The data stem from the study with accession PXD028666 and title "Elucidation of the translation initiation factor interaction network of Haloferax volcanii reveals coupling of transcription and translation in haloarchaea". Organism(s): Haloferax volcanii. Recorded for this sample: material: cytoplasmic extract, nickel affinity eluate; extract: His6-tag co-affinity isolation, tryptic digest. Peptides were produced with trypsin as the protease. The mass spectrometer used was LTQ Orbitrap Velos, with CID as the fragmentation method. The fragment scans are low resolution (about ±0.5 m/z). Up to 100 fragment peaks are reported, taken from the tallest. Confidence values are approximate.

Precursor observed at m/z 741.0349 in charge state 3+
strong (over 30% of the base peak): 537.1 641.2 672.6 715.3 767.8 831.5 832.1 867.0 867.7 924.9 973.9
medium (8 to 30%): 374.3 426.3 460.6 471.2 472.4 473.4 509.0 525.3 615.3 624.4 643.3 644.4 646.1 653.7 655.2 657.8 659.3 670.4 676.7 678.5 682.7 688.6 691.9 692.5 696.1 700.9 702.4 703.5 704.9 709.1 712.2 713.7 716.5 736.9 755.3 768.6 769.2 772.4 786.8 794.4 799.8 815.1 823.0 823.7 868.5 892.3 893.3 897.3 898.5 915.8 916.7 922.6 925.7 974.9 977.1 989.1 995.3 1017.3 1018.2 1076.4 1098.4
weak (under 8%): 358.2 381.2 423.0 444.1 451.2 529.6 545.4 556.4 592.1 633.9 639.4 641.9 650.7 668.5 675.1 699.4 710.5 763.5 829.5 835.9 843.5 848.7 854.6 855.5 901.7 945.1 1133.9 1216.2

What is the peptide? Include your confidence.
TSGQDAQSM(ox)NITAGKAVAEAVR
Assignment confidence: confident

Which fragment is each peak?
374.3 [b4], 471.2 [b5-H2O], 537.1 [y11^2], 545.4 [y5], 644.4 [y6], 715.3 [y7], 716.5 [y7 iso1], 767.8 [y15^2], 831.5 [y16^2], 843.5 [y8], 867.0 [y17^2], 924.9 [y18^2], 1017.3 [y20^2]

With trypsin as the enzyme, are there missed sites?
1, located after K15.

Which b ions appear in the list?
b4.